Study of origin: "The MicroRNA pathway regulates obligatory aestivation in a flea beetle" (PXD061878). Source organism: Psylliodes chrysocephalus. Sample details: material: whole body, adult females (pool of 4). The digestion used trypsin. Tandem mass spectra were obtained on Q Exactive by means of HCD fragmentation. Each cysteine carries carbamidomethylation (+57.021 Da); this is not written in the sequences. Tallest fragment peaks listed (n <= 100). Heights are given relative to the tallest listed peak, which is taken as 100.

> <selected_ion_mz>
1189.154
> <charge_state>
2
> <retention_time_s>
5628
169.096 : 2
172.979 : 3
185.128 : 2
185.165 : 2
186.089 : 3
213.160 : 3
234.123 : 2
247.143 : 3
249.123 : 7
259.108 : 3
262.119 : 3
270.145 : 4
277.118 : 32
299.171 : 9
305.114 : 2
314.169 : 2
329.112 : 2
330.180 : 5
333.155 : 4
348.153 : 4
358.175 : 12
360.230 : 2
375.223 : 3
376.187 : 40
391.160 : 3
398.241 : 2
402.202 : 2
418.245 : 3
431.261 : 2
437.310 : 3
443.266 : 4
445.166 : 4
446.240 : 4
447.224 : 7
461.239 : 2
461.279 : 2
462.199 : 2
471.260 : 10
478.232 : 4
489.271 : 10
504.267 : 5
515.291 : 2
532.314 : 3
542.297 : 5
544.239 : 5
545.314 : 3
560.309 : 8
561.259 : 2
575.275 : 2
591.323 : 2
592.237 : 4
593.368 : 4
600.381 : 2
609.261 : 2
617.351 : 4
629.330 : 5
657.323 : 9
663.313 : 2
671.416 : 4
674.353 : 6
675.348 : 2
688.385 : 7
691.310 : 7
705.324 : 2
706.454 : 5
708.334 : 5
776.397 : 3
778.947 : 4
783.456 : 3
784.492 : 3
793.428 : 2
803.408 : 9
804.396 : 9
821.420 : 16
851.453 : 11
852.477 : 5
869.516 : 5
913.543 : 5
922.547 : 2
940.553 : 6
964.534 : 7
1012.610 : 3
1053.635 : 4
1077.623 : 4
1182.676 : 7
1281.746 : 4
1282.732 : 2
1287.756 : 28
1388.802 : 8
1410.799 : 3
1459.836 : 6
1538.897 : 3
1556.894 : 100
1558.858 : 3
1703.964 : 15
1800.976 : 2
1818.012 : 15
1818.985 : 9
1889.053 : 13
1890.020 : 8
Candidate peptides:
  EFVIANFPATPLLLYALEVEK: 0.99
Modified residues: none
Chemical formula: C115H177N23O31
Calculated monoisotopic mass: 2376.2981 Da
Intensity explained: 73%
Bond coverage: 16 of 20
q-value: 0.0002
From protein: ATP-citrate synthase (PSYICH_LOCUS3022, A0A9P0CK62)
Protein's organism: Psylliodes chrysocephalus
Fragment assignments: y3 = 375.223; y4 = 504.267; y5 = 617.351; y6 = 688.385; y7 = 851.453; y8 = 964.534; y9 = 1077.623; y11 = 1287.756; y12 = 1388.802; y13 = 1459.836; y14 = 1556.894; y14^2 = 778.947; y15 = 1703.964; y15^2 = 852.477; y16 = 1818.012; y17 = 1889.053; b2 = 277.118; b3 = 376.187; b4 = 489.271; b5 = 560.309; b6 = 674.353; b7 = 821.420; y14-H2O = 1538.897; y16-NH3 = 1800.976; b2-H2O = 259.108; b3-H2O = 358.175; b4-H2O = 471.260; b5-H2O = 542.297; b6-NH3 = 657.323; b7-H2O = 803.408; b7-NH3 = 804.396; a2 = 249.123; a4 = 461.279; a5 = 532.314; a7 = 793.428; int. PA = 169.096; int. IA = 185.128; int. VI-CO = 185.165; int. AN = 186.089; int. VI = 213.160; int. NF-CO = 234.123; int. FV = 247.143; int. NF = 262.119; int. PAT = 270.145; int. IAN = 299.171; int. ALE = 314.169; int. ANF = 333.155; int. FVI = 360.230; int. VIAN = 398.241; int. PLLL = 437.310; int. IANF = 446.240; int. PATPLL = 593.368; int. PLLLYA = 671.416